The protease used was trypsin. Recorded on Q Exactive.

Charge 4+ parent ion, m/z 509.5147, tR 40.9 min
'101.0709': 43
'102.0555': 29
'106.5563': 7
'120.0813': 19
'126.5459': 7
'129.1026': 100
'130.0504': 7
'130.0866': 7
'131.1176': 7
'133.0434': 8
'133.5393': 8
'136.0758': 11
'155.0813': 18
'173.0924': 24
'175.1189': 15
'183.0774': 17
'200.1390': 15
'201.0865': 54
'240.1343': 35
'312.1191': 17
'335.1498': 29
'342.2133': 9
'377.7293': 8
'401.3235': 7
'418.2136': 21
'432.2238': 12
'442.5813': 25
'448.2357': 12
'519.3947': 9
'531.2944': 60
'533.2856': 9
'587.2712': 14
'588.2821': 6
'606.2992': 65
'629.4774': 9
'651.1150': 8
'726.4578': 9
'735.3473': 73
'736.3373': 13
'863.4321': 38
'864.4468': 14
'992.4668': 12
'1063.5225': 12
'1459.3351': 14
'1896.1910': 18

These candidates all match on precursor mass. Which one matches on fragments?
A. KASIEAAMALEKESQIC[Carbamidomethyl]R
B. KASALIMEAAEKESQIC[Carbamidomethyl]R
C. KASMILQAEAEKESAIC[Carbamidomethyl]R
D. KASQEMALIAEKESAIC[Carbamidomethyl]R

C, namely KASMILQAEAEKESAIC[Carbamidomethyl]R.

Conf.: almost certain
Assignments:
| m/z | ion |
|---|---|
| 735.3473 | y6 |
| 606.2992 | y5 |
| 531.2944 | b5 |
| 101.0709 | imm. Q |
| 863.4321 | y7 |
| 102.0555 | imm. E |
| 335.1498 | y2 |
| 418.2136 | b4 |
| 175.1189 | y1 |
| 200.1390 | b2 |
| 432.2238 | y7++ |
| 448.2357 | y3 |
| 992.4668 | y8 |
| 1063.5225 | y9 |
| 133.0434 | imm. C(cam) |
| 588.2821 | y5-H2O |